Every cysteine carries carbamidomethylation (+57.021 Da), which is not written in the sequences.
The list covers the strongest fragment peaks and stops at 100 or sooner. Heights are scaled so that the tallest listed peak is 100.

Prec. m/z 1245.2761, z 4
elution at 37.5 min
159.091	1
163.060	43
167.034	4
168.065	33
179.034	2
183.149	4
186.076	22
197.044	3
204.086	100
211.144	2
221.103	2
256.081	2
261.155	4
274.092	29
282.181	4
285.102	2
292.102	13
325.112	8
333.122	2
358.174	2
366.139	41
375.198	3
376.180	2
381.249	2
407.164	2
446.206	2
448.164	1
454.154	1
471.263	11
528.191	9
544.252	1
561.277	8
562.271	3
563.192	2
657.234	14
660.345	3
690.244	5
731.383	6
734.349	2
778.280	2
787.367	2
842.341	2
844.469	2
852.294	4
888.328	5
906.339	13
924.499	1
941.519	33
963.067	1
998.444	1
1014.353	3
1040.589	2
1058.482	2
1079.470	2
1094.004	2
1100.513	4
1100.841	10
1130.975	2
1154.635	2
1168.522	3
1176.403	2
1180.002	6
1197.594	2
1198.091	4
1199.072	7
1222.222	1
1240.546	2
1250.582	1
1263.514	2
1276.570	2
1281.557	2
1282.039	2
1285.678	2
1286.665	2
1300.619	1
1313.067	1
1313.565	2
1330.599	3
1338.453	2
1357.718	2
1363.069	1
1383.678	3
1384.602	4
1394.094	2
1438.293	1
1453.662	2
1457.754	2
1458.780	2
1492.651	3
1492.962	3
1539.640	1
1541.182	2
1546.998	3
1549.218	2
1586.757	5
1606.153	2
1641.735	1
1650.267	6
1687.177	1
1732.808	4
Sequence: M(+15.99)HYDQSQPPYYNVTAMNVPIAVWNGGK carrying about 1882 Da of N-glycan of unsettled composition, probability 90%
Peak labels: 204.086 [oxonium HexNAc] | 366.139 [oxonium HexHexNAc] | 168.065 [oxonium HexNAc-2H2O] | 941.519 [y9+] | 274.092 [oxonium NeuAc-H2O] | 186.076 [oxonium HexNAc-H2O] | 657.234 [oxonium HexHexNAcNeuAc] | 906.339 [b7+] | 292.102 [oxonium NeuAc] | 471.263 [y9++] | 1100.841 [Y1+++ iso1] | 528.191 [oxonium Hex2HexNAc] | 561.277 [y5+] | 731.383 [y7+] | 1650.267 [Y1++] | 888.328 [b7-H2O+] | 183.149 [int(PI-CO)] | 1100.513 [Y1+++] | 282.181 [int(PIA)] | 261.155 [y3+] | 660.345 [y6+] | 375.198 [y4+] | 211.144 [int(PI)] | 1154.635 [y11+] | 381.249 [int(VPIA)] | 285.102 [b2+] | 1457.754 [y14+] | 778.280 [b6+] | 842.341 [b7-CH4SO+] | 563.192 [b4+] | 1040.589 [y10+] | 358.174 [y4-NH3+] | 221.103 [b2-CH4SO+] | 844.469 [y8+] | 734.349 [int(PPYYNV)] | 1263.514 [b10+] | 1285.678 [y12+] | 448.164 [b3+] | 924.499 [y9-NH3+] | 544.252 [y5-NH3+] | 1222.222 [Y3+++] | 159.091 [Imm-W]

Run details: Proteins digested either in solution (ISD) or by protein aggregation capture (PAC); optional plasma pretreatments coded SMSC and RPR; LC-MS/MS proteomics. The protease here was trypsin. Dissociation method: HCD.